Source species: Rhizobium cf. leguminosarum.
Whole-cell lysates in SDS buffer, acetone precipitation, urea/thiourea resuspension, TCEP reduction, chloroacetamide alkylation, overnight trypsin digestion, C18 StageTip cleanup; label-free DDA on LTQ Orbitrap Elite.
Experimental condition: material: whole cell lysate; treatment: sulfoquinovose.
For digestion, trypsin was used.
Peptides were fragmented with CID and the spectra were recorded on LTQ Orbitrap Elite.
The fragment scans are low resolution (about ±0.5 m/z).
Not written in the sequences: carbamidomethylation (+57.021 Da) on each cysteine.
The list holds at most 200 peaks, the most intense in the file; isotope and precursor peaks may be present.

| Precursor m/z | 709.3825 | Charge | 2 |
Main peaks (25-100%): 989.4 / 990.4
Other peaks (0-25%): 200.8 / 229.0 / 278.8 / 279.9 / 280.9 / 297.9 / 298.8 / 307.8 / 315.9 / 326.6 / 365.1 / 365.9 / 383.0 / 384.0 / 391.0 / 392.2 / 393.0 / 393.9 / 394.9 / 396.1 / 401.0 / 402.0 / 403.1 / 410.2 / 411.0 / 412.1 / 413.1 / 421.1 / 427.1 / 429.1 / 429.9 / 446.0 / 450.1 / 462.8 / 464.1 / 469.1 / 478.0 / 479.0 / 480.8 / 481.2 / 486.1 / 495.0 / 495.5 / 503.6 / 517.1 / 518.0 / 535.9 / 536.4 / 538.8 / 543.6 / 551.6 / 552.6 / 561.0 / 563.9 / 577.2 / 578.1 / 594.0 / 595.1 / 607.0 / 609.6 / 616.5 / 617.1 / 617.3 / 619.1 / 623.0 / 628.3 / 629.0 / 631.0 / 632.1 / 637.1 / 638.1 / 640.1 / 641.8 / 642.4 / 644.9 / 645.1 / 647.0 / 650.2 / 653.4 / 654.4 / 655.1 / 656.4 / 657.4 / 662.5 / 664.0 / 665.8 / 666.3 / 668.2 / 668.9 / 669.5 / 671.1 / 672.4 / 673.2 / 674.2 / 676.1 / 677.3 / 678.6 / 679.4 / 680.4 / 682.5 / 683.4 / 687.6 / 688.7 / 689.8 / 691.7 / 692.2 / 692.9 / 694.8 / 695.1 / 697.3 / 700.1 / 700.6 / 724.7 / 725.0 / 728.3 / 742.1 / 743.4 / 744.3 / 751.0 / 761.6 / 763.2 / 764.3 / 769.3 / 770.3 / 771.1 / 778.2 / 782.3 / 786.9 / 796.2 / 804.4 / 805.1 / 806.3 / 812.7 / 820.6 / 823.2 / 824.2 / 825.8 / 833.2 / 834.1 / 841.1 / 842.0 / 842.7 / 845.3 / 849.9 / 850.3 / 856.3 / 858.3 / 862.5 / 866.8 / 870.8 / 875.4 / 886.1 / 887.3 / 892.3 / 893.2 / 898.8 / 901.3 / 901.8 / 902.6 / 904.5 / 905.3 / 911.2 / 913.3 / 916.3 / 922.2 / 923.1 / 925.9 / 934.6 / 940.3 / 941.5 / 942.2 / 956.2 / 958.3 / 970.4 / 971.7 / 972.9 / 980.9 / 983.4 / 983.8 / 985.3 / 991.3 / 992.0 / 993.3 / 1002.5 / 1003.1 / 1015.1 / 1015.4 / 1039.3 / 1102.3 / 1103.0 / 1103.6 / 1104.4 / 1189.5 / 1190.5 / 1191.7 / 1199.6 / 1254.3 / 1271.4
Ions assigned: 478.0 y4+, 577.2 y5+, 763.2 y7+, 989.4 y9+, 495.5 y9++, 1189.5 y11+, 595.1 y11++, 229.0 b2+, 429.1 b4+, 940.3 b9+, 297.9 b3-H2O+, 411.0 b4-H2O+, 637.1 b6-H2O+, 823.2 b8-H2O+, 401.0 a4+, 479.0 y4+ isotope, 578.1 y5+ isotope, 764.3 y7+ isotope, 824.2 b8-H2O+ isotope
Shortlist:
  EVSLPESVVSMLK (secure, 99%)
Explained intensity: 30% | Bonds covered: 5 of 12 | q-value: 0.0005 | Order taken from the database: E1-V2, S3-L4, P5-E6, S7-V8, S10-K13